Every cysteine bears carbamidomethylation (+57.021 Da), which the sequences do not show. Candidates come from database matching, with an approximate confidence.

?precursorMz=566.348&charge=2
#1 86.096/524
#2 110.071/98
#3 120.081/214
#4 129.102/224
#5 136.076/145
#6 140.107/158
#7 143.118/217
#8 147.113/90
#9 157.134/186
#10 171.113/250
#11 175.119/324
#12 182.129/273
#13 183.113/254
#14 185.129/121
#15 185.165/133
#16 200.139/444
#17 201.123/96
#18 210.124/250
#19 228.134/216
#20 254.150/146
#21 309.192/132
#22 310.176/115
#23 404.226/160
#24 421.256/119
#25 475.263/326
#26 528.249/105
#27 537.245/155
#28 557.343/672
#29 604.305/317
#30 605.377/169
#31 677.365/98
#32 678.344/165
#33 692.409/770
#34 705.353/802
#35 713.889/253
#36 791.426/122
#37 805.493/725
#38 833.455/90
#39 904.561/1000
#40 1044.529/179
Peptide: QVVLSK[+56.0262]FVR (good)
Theoretical neutral mass: 1130.6812 Da
Matched intensity: 57%
Bonds covered: 6 of 8
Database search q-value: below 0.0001
Protein's organism: Homo sapiens
Observed mass: 1130.681 Da
What each peak is:
| m/z | ion |
|---|---|
| 86.096 | immonium L/I |
| 120.081 | immonium F |
| 175.119 | y1 |
| 183.113 | internal-LS-H2O |
| 200.139 | a2 |
| 201.123 | internal-LS |
| 210.124 | b2-H2O |
| 228.134 | b2 |
| 309.192 | b3-H2O |
| 310.176 | b3-NH3 |
| 404.226 | y3-NH3 |
| 421.256 | y3 |
| 557.343 | precursor-H2O++ |
| 605.377 | y4 |
| 692.409 | y5 |
| 805.493 | y6 |
| 904.561 | y7 |

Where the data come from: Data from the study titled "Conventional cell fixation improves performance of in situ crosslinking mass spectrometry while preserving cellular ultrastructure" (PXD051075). The study covers Escherichia coli and Homo sapiens. The sample: strain: A549; material: cells; treatment: no fixation; dose: 1 mM labeling reagent; time: 30 min labeling; medium: Ham's F-12K with 10% FBS. The enzyme used for digestion was trypsin. Fragmentation: HCD; instrument: Orbitrap Eclipse.